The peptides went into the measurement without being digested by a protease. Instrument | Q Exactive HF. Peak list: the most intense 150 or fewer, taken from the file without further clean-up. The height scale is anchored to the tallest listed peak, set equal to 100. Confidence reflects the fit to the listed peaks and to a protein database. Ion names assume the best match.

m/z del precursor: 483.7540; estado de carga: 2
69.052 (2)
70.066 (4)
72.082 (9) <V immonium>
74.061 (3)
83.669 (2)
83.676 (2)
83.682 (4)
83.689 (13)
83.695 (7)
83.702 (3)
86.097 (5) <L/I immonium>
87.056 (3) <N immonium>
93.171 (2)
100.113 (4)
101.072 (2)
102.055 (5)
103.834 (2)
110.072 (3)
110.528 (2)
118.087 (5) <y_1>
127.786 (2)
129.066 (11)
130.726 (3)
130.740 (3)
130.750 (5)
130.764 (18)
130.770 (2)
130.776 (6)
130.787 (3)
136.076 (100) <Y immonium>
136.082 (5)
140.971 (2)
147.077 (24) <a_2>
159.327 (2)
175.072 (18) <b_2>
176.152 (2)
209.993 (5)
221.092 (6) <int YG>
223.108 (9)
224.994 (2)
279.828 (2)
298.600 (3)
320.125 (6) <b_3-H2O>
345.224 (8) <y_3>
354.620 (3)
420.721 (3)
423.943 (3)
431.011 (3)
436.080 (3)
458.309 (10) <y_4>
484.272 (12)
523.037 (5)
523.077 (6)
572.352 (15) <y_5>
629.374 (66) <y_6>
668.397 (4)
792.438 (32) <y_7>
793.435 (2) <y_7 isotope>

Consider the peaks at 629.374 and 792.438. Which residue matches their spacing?
The gap is 163.064, which matches tyrosine (Y), residue mass 163.063.

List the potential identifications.
SSYGNIRAV - firm

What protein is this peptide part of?
Regulatory-associated protein of mTOR (RPTOR, Q8N122), residues 721 to 729.

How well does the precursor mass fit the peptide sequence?
That is an error of +0.4 ppm, since the calculated m/z is 483.7538.